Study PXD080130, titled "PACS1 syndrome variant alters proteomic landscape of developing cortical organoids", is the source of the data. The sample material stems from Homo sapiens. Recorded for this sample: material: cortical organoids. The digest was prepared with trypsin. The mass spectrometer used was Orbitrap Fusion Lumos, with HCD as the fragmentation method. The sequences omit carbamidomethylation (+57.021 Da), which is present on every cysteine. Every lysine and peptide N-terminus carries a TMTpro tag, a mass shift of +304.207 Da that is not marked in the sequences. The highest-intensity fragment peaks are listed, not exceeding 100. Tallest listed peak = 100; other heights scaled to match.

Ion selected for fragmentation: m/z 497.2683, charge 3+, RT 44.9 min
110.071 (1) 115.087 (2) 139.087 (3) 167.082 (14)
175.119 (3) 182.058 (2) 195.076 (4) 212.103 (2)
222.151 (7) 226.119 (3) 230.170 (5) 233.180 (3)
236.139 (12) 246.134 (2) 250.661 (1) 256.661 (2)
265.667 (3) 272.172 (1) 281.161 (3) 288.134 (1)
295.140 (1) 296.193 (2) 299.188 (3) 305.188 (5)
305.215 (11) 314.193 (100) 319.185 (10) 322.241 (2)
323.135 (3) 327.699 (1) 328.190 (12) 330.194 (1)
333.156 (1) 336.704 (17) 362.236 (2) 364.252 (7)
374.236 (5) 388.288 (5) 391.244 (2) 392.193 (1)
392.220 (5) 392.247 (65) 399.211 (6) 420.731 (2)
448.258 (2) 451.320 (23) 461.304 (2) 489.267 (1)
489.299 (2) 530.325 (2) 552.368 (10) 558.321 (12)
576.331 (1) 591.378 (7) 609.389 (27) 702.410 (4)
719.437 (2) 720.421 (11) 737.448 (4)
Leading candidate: SPS[+79.9663]PQGTK
Confidence: 0.99
Modifications: phosphorylation on S3 | Chemical formula: C49[13C]14H107N12[15N]4O22P | Matched intensity: 41% | Backbone bonds with an ion: 6 of 7 | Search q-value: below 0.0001 | From protein: Proline-rich protein 12 (PRR12, Q9ULL5) | Position in protein: 915-922 | Taxon: Homo sapiens | Precursor neutral mass: 1488.783 Da | Order not shown by the fragments: S3-P4
Peak identities:
392.247,b1
609.389,y3
451.320,y1
558.321,b3-H3PO4
720.421,y4-NH3
305.215,tag ion
552.368,y2
364.252,a1
591.378,y3-H2O
737.448,y4
719.437,y4-H2O
461.304,a2
296.193,y3-H2O++
489.299,b2